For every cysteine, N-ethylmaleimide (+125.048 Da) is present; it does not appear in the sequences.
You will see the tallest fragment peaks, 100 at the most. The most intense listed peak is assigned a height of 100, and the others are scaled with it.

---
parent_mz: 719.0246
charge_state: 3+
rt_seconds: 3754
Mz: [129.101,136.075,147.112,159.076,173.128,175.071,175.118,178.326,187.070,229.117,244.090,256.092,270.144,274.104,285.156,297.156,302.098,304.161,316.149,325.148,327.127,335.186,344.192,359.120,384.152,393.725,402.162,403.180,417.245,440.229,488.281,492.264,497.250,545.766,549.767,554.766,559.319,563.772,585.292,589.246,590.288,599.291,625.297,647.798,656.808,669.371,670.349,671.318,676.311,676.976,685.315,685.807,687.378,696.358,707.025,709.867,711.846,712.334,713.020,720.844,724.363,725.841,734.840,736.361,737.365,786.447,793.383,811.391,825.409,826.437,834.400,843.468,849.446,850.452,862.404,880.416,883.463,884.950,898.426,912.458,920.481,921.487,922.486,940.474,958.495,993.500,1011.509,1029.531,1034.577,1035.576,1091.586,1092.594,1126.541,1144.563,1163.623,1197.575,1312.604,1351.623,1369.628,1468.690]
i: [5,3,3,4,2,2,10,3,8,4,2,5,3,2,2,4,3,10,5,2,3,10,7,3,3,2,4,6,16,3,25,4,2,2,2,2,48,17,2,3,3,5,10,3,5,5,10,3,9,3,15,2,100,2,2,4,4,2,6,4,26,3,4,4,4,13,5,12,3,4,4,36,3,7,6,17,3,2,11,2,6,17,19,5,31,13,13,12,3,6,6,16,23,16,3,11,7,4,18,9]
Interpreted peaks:
175.118: y1
304.161: y2
417.245: y3
488.281: y4
559.319: y5
687.378: y6
344.192: y6^2
786.447: y7
393.725: y7^2
843.468: y8
958.495: y9
1029.531: y10
1144.563: y11
625.297: b6
724.363: b7
811.391: b8
898.426: b9
1011.509: b10
1126.541: b11
563.772: b11^2
1197.575: b12
599.291: b12^2
1312.604: b13
656.808: b13^2
1369.628: b14
685.315: b14^2
1468.690: b15
834.400: b17^2
669.371: y6-18
670.349: y6-17
335.186: y6-18^2
826.437: y8-17
793.383: b8-18
880.416: b9-18
993.500: b10-18
497.250: b10-18^2
554.766: b11-18^2
590.288: b12-18^2
647.798: b13-18^2
1351.623: b14-18
676.311: b14-18^2
725.841: b15-18^2
713.020: parent-18^3
159.076: internal DA-28
175.071: internal SS
187.070: internal DA
229.117: internal EV
244.090: internal ADG
285.156: internal GVQ
302.098: internal DAD
316.149: internal EVS
359.120: internal DADG
403.180: internal EVSS
Leading candidate: GSLTHEVSSLDADGVQAALER
Confidence in the match: 99%
Competing matches: none found
Error: -1.5 ppm; Explained intensity: 76%; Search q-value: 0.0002

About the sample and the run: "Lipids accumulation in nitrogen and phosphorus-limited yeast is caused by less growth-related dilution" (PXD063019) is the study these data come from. The study's record names Yarrowia lipolytica and Rhodotorula toruloides. Conditions of this sample: strain: IFO0880; material: cells; method: label-free data-dependent acquisition, Orbitrap Fusion Lumos. Proteins were subjected to digestion with trypsin. MS/MS fragmentation: HCD.